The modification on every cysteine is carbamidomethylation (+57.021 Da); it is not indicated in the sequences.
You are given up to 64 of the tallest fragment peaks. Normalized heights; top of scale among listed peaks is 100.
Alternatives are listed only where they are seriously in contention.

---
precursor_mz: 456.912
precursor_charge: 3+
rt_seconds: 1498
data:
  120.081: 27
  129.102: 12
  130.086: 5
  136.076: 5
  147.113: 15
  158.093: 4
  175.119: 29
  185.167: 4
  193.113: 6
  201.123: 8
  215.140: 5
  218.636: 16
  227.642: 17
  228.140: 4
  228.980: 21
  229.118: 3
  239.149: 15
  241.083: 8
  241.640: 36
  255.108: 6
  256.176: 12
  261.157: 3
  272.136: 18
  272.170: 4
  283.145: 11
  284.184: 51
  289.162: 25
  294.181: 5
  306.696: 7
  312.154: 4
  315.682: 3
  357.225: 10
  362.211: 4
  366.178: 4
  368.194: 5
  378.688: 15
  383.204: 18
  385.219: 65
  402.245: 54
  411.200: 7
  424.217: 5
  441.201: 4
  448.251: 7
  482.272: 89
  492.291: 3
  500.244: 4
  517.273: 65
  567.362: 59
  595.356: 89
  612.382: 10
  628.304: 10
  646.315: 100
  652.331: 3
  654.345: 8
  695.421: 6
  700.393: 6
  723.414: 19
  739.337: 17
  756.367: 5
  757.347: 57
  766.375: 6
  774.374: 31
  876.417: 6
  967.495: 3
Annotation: 175.12 = y1; 289.16 = y2; 402.25 = y3; 517.27 = y4; 646.32 = y5; 774.37 = y6; 256.18 = b2; 385.22 = b3; 193.11 = b3²⁺; 482.27 = b4; 241.64 = b4²⁺; 595.36 = b5; 723.41 = b6; 362.21 = b6²⁺; 158.09 = y1-NH3; 272.14 = y2-NH3; 500.24 = y4-NH3; 628.30 = y5-H2O; 756.37 = y6-H2O; 757.35 = y6-NH3; 378.69 = y6-H2O²⁺; 239.15 = b2-NH3; 120.08 = b2-NH3²⁺; 368.19 = b3-NH3; 357.23 = a3; 567.36 = a5; 695.42 = a6; 201.12 = int(DI-CO); 229.12 = int(DI); 383.20 = int(REP)
Candidates, best first:
1. VREPLQEDINR - 99%
Chemical formula: C57H97N19O20
Matched intensity: 75%
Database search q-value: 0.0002
Observed mass: 1367.714 Da

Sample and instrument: The protein sample was treated with trypsin for digestion. Setup: Orbitrap Exploris 480, HCD.